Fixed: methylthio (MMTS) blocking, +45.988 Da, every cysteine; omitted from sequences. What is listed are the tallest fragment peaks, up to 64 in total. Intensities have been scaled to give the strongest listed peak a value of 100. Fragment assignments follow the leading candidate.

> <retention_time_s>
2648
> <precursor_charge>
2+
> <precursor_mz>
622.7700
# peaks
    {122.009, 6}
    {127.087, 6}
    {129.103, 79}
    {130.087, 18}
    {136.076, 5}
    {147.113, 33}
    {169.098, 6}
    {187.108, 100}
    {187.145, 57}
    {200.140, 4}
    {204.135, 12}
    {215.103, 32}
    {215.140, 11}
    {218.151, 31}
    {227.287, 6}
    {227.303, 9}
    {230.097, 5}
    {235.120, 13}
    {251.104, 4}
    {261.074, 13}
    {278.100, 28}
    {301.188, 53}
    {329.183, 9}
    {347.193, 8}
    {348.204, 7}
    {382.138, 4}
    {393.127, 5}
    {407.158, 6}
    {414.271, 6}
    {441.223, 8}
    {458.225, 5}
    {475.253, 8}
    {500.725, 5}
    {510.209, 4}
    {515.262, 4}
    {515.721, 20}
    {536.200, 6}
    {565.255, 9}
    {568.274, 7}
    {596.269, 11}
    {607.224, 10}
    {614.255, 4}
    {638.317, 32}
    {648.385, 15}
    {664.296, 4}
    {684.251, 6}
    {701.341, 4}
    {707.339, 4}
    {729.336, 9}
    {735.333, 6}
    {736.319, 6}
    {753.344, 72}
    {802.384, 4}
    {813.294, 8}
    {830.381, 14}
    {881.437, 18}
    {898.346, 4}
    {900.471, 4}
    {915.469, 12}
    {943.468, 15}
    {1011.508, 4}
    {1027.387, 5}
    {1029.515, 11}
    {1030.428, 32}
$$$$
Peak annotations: 147.113 [y1 +K], 218.151 [y2 +A], 347.193 [y3 +E], 475.253 [y4 +Q], 638.317 [y5 +Y], 753.344 [y6 +N(deam)], 881.437 [y7 +K], 441.223 [y7^2], 1030.428 [y8 +C], 515.721 [y8^2], 565.255 [y9^2 +V], 215.103 [b2 +DV], 607.224 [b5 +CKN(deam)], 898.346 [b7 +YQ], 1027.387 [b8 +E], 129.103 [y1-18], 130.087 [y1-17], 200.140 [y2-18], 329.183 [y3-18], 458.225 [y4-17], 735.333 [y6-18], 736.319 [y6-17], 187.108 [a2], 614.255 [prec-17^2], 278.100 [internal CK], 393.127 [internal CKN(deam)], 407.158 [internal N(deam)YQ], 536.200 [internal N(deam)YQE], 136.076 [immonium Y]
Ranked matches:
* DVCKN(deam)YQEAK (99%)
Modified residues: deamidation on N5
Error: +3.3 ppm
Matched intensity: 62%
Cleavages seen: 9 of 9
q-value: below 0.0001
Stretches of unproven order: none

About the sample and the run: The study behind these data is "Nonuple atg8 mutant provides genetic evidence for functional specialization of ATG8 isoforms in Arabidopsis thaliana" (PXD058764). This sample is of Arabidopsis thaliana origin. Experimental condition: strain: Col-0; material: seedlings, 7-day-old; extract: streptavidin pull-down of biotinylated proteins, on-bead trypsin digest. Digest: trypsin. Recorded with HCD fragmentation (instrument: Orbitrap Exploris 480).